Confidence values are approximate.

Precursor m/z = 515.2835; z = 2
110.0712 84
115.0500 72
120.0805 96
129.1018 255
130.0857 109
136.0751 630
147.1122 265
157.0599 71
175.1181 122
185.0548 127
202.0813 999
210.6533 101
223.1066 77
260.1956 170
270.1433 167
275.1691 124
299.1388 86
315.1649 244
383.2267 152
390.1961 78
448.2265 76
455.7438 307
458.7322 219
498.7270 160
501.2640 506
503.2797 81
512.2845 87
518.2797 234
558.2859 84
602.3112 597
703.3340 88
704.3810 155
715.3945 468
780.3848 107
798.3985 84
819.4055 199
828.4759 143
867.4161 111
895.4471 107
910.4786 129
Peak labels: b2 (202.0813); y6 (602.3112); y5 (501.2640); y7 (715.3945); y1 (147.1122); y1-H2O (129.1018); b3 (315.1649); y8 (828.4759); b2-NH3 (185.0548); y3 (275.1691); y1-NH3 (130.0857)
ID: SNIITPEGAK (prob. 0.99)
Chemical formula: C44H76N12O16
Theoretical neutral mass: 1028.5502 Da
Error: +2.2 ppm
Backbone bonds with an ion: 6 of 9
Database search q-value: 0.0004
Observed mass: 1028.552 Da
Cleavage: one end was not made by the enzyme
Stretches of unproven order: S1-N2, P6-E7, G8-A9

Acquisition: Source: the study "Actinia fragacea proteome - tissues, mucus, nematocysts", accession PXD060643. The sample is from Actinia fragacea. Proteins were proteolysed with trypsin. Source instrument: Q Exactive HF.